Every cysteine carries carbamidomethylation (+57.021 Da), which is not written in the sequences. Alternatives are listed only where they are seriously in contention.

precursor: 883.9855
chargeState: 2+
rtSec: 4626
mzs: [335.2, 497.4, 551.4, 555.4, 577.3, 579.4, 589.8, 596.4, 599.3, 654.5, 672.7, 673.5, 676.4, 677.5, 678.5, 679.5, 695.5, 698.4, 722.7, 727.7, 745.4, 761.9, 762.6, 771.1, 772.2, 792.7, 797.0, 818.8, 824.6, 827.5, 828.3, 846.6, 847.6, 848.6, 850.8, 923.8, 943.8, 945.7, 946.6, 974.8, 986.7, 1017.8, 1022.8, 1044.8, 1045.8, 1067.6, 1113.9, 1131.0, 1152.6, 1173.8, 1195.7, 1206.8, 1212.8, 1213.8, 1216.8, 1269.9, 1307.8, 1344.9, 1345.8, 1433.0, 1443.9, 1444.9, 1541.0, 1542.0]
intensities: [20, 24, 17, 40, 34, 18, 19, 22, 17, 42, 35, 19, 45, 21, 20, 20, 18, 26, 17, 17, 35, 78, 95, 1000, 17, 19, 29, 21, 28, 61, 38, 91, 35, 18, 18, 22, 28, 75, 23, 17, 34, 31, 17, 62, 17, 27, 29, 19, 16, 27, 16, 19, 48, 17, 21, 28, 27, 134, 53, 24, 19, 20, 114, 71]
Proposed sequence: ILPVGNEVVGIVGYTSK with a sodium ion in place of a proton (+21.982 Da) (unlocalised)
Match confidence: good, 90%
Other candidates: nothing close
Organism: Ovis aries | Neutral mass: 1765.956 Da
Identified fragments:
y5 555.4
b6-NH3 577.3
y6 654.5
y15++ 771.1
y8 824.6
y9 923.8
b9 943.8
b11 1113.9
y11 1173.8
b12 1212.8
b12 M+1 1213.8
b13 1269.9
y13 1344.9
y13 M+1 1345.8
b14 1433.0
y15 1541.0
y15 M+1 1542.0

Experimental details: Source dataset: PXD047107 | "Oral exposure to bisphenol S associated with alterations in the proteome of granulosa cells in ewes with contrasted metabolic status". The biological material was derived from Ovis aries. The study examines how chronic oral bisphenol S exposure (0 or 50 µg/kg/day) affects the granulosa cell proteome of ewes on restricted or well-fed diets, in a 2x2 design with 4 pooled biological replicates per group. Sample conditions: strain: Ile-de-France; material: granulosa cells from preovulatory follicles; fraction: gel band 1. The protease here was trypsin. Data acquired on LTQ Orbitrap Velos. Fragment m/z values are accurate only to about 0.5.